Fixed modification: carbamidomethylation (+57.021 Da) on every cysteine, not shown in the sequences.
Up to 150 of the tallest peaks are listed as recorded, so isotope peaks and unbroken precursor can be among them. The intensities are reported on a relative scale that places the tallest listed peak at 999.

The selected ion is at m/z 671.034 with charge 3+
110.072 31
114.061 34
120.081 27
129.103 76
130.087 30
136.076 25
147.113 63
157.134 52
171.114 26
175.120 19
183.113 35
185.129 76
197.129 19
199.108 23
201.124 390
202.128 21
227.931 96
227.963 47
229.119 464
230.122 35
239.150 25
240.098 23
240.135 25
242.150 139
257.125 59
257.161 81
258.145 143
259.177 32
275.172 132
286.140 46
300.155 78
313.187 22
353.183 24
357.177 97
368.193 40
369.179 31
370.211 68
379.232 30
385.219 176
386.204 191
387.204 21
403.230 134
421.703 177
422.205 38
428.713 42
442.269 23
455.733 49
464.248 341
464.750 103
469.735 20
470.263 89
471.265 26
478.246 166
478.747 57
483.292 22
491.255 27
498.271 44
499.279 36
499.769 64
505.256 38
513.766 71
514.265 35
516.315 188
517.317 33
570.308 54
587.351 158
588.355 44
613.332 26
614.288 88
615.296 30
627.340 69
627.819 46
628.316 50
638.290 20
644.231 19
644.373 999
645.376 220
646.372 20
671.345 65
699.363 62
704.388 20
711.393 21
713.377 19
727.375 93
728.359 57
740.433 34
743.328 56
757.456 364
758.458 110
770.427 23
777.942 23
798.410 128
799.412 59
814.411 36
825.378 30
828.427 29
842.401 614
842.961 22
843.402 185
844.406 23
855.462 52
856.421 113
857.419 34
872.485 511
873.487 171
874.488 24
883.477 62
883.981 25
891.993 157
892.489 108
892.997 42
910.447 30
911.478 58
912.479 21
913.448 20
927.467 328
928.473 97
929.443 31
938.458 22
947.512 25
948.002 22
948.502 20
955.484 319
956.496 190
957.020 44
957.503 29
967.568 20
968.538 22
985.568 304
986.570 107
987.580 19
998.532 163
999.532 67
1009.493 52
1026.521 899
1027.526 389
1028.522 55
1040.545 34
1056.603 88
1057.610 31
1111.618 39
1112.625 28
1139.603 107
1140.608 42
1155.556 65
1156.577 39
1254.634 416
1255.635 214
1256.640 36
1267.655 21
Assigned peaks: 147.113 y1, 275.172 y2, 403.230 y3, 516.315 y4, 587.351 y5, 644.373 y6, 757.456 y7, 379.232 y7^2, 872.485 y8, 985.568 y9, 1056.603 y10, 777.942 y14^2, 891.993 y16^2, 229.119 b2, 613.332 b5, 728.359 b6, 842.401 b7, 421.703 b7^2, 955.484 b8, 478.246 b8^2, 1026.521 b9, 513.766 b9^2, 1139.603 b10, 570.308 b10^2, 1254.634 b11, 627.819 b11^2, 129.103 y1-H2O, 130.087 y1-NH3, 257.161 y2-H2O, 258.145 y2-NH3, 385.219 y3-H2O, 386.204 y3-NH3, 740.433 y7-NH3, 855.462 y8-NH3, 968.538 y9-NH3, 883.477 y16-NH3^2, 947.512 y17-H2O^2, 948.002 y17-NH3^2, 825.378 b7-NH3, 938.458 b8-NH3, 469.735 b8-NH3^2, 1009.493 b9-NH3, 505.256 b9-NH3^2, 201.124 a2, 814.411 a7, 998.532 a9, 1111.618 a10, 157.134 internal LA-CO, 171.114 internal LG, 185.129 internal LA, 242.150 internal LQ, 257.125 internal QQ, 286.140 internal DLG, 300.155 internal ALD, 313.187 internal ALQ, 357.177 internal DLGA, 370.211 internal LQQ, 514.265 internal EVER, 202.128 a2 M+1, 230.122 b2 M+1, 387.204 y3-NH3 M+1, 422.205 b7^2 M+1, 478.747 b8^2 M+1, 517.317 y4 M+1, 588.355 y5 M+1, 628.316 b11^2 M+1, 645.376 y6 M+1, 758.458 y7 M+1, 843.402 b7 M+1, 844.406 b7 M+2, 873.487 y8 M+1, 874.488 y8 M+2, 883.981 y16-NH3^2 M+1, 892.489 y16^2 M+1, 892.997 y16^2 M+2, 948.502 y17-NH3^2 M+1, 986.570 y9 M+1, 987.580 y9 M+2, 999.532 a9 M+1, 1027.526 b9 M+1, 1028.522 b9 M+2, 1057.610 y10 M+1, 1112.625 a10 M+1, 1140.608 b10 M+1, 1255.635 b11 M+1, 1256.640 b11 M+2
ID: VEVERDNLALDLGALQQK (99%)
Chemical formula: C86H147N25O30
Calculated mass: 2010.0746 Da
Matched intensity: 76%
Bonds covered: 15 of 17
Neutral mass: 2010.080 Da

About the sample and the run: The study covers Mus musculus and Heterocephalus glaber. The sample: extract: in-gel tryptic digest. The peptides result from digestion with trypsin. The mass spectrometer used was Orbitrap Exploris 480, with HCD as the fragmentation method.